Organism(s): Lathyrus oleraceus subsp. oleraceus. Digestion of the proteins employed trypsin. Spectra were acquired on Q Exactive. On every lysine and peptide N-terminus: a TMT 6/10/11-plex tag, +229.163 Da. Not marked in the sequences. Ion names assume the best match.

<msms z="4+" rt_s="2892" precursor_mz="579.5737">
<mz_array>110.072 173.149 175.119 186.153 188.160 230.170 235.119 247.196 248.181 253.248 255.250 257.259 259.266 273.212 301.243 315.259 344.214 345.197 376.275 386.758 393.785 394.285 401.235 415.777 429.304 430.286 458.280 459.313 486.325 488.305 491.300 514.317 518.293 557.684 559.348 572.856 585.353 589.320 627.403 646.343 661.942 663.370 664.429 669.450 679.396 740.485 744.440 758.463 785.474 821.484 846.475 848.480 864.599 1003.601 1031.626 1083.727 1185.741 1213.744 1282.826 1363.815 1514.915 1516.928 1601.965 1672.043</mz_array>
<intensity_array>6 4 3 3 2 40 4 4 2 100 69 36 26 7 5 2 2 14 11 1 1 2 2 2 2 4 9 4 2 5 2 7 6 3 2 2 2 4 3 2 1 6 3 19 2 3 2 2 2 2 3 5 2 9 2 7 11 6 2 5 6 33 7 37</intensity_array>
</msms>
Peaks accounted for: imm H (110.072), y1 (175.119), cleaved tag (230.170), b1 (344.214), b2 (401.235), a3 (486.325), b3 (514.317), b4 (627.403), b5 (740.485)
Peptide: NGLLLPHTTTDQELQHLR
How sure: 0.90
Modifications: only the fixed ones
Molecular formula: C98[13C]4H168N29[15N]O31
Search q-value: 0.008
From protein: Eukaryotic translation initiation factor 6 (EIF6, A0A9D5BJV4)
Protein positions: 68-85
Organism: Pisum sativum
Neutral mass: 2314.266 Da
Residues the ladder does not order: P6-L17